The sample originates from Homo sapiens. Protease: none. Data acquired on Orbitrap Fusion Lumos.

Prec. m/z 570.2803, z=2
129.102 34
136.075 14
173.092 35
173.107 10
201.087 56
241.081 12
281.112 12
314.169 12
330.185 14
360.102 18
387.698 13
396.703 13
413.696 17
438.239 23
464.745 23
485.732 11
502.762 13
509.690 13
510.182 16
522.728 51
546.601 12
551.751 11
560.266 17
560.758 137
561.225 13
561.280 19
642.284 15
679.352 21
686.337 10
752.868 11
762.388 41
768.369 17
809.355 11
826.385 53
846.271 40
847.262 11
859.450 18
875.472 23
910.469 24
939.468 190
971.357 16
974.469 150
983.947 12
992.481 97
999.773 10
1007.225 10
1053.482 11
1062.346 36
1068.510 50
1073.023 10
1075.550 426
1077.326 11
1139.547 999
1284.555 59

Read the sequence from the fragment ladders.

A neutral mass of 1138.546 Da follows from the precursor at m/z 570.2803 with charge 2+.

With water plus a proton (19.018) as the starting point, the y ladder from the C-terminus reads:
y2 281.112: +262.094 = tentatively D + F, or M + M, order unknown
y(n) 679.352: +398.240 = residues left unassigned
y(n) 826.385: +147.033 = M(+15.99)
y(n) 939.468: +113.083 = L/I
y(n) 1068.510: +129.042 = E
Gap between the last y ion and the whole peptide (MH+): 71.04 = A

The b ladder begins at 1.007 (a proton) and is read from the N-terminus:
b2 201.087: +200.080 = tentatively A + E, or C + P, order unknown
b3 314.169: +113.082 = L/I
b(n) 859.450: +545.281 = residues left unassigned
b(n) 974.469: +115.019 = D
Delta (MH+ - H2O - last b): 147.07 = F

Reading, N- to C-terminus: AELM[+15.9949][398.240]DF (unresolved stretches are given as masses). Leu and Ile weigh the same, so both are written L.

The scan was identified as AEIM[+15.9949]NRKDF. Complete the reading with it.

398.240 Da is NRK, whose residues add up to 398.239.
Total: 1138.544 Da calculated, 1138.546 Da from the precursor.

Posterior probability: 0.99
Ion assignments:
1139.547  p
939.468  y7
974.469  b8
201.087  b2
826.385  y6
1068.510  y8
762.388  y6-CH4SO
173.092  a2
910.469  b8-CH4SO
875.472  y7-CH4SO
679.352  y5
859.450  b7
413.696  y6(2+)
281.112  y2
314.169  b3
809.355  y6-NH3